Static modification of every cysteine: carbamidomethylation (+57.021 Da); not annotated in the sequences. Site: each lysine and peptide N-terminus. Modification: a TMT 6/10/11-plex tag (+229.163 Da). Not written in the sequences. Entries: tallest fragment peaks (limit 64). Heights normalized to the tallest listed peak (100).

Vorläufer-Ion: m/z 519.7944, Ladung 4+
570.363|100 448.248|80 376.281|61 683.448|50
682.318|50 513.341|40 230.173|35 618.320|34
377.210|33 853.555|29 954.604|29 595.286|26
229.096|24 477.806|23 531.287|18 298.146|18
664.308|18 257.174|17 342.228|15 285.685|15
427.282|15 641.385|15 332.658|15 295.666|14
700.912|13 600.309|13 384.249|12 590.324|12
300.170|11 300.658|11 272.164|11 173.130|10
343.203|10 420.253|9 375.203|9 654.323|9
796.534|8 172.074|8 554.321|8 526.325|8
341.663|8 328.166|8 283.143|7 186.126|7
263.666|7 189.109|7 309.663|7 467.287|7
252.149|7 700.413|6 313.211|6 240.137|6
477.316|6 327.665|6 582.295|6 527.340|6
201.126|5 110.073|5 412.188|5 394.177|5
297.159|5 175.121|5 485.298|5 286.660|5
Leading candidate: M[Oxidation]AM[Oxidation]SLGGNVTGLLGHK 0.99
Chemical formula: C83[13C]8H156N22[15N]2O26S2
Calculated monoisotopic mass: 2075.1273 Da
Share of listed intensity explained: 76%
Bond coverage: 13 of 15
From protein: FAD linked oxidase domain protein (Dhaf_4383, B8FVI6)
Protein positions: 375-390
Protein's organism: Desulfitobacterium hafniense
Residues whose order the peaks leave open: G6-N8
Fragment assignments:
m/z 110.07: immonium H
m/z 172.07: int. GN
m/z 173.13: int. SL-CO
m/z 201.13: int. SL
m/z 229.10: int. GGN
m/z 230.17: intact tag
m/z 257.17: y2++
m/z 272.16: int. TGL
m/z 285.69: y3++
m/z 328.17: int. GGNV
m/z 342.23: y4++
m/z 376.28: y1
m/z 377.21: b1
m/z 384.25: b2-CH4SO
m/z 420.25: a2
m/z 427.28: y6++
m/z 448.25: b2
m/z 477.81: y7++
m/z 513.34: y2
m/z 527.34: y8++
m/z 531.29: b3-CH4SO
m/z 570.36: y3
m/z 595.29: b3
m/z 618.32: b4-CH4SO
m/z 641.39: y11++
m/z 654.32: a4
m/z 664.31: b4-H2O
m/z 682.32: b4
m/z 683.45: y4
m/z 796.53: y5
m/z 853.56: y6
m/z 954.60: y7

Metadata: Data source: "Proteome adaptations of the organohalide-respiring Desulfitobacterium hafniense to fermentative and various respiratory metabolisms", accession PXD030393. Taxon: Desulfitobacterium hafniense DCB-2. Sample conditions: strain: DCB-2; material: cells; extract: OFF-Gel peptide fraction; fraction: 12. Digestion of the proteins employed trypsin. Tandem mass spectra were obtained on Orbitrap Fusion Lumos by means of HCD fragmentation.